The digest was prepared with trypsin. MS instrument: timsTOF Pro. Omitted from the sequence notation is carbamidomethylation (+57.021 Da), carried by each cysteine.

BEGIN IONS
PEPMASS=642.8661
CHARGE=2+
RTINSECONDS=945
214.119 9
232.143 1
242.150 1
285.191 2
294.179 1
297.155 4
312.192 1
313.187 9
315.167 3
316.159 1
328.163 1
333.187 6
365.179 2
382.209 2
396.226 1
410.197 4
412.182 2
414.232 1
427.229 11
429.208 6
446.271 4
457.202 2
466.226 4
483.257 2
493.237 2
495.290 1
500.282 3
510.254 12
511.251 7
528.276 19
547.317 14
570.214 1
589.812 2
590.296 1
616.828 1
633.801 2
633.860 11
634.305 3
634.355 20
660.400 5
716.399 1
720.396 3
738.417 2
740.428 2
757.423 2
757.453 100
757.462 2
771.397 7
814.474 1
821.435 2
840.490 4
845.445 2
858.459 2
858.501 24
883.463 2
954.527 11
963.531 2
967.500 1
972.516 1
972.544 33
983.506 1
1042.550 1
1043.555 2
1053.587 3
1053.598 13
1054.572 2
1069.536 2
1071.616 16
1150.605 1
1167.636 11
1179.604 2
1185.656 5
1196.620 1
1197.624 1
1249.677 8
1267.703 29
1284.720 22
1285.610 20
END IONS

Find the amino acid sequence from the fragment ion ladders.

Neutral mass 1283.718 Da (precursor m/z 642.8661, 2+).

y ladder as read from the C-terminus, with water plus a proton (19.018) as the base:
y2 232.143: +213.125 = a gap consistent with G + R, or N + V
y3 333.187: +101.044 = T
y4 446.271: +113.084 = L/I
y5 547.317: +101.046 = T
y6 660.400: +113.083 = L/I
y7 757.453: +97.053 = P
y8 858.501: +101.048 = T
y9 972.544: +114.043 = N
y10 1071.616: +99.072 = V
y11 1185.656: +114.040 = N
MH+ minus the last y ion: 99.07 = V

b ladder as read from the N-terminus, with a proton (1.007) as the base:
b2 214.119: +213.112 = a gap consistent with G + R, or N + V
b3 313.187: +99.068 = V
b4 427.229: +114.042 = N
b5 528.276: +101.047 = T
b7 738.417: +210.141 = a gap consistent with L/I + P
b? 1053.598: +315.181 = a gap, not read here
The gap from the last b ion to the whole peptide (MH+, less water) is 213.12, which corresponds to a gap consistent with G + R, or N + V

Sequence with mass gaps: VNVNTPLTLT<gap 213.125>. I and L are not distinguished.

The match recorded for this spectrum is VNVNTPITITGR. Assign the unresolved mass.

GR accounts for the 213.125 gap (calc. 213.123).
Whole peptide: calculated 1283.720 Da, measured 1283.718.

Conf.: 99%
Interpreted peaks:
y7	757.45
y9	972.54
y8	858.50
parent	1284.72
parent-17(2+)	634.36
b5	528.28
y10	1071.62
y5	547.32
b10	1053.60
parent-18(2+)	633.86
y9-18	954.53
y11-18	1167.64
b4	427.23
b3	313.19
b2	214.12
b5-17	511.25
int. NVNT	429.21
y3	333.19
y6	660.40
y11	1185.66
y8-18	840.49
b4-17	410.20
int. VNT-18	297.16
y4	446.27
b7-18	720.40
int. VNT	315.17
a5	500.28
y7-17	740.43
a3	285.19
b7	738.42
int. TPI	312.19
int. NVN	328.16
int. TPI-18	294.18
y2	232.14
y3-17	316.16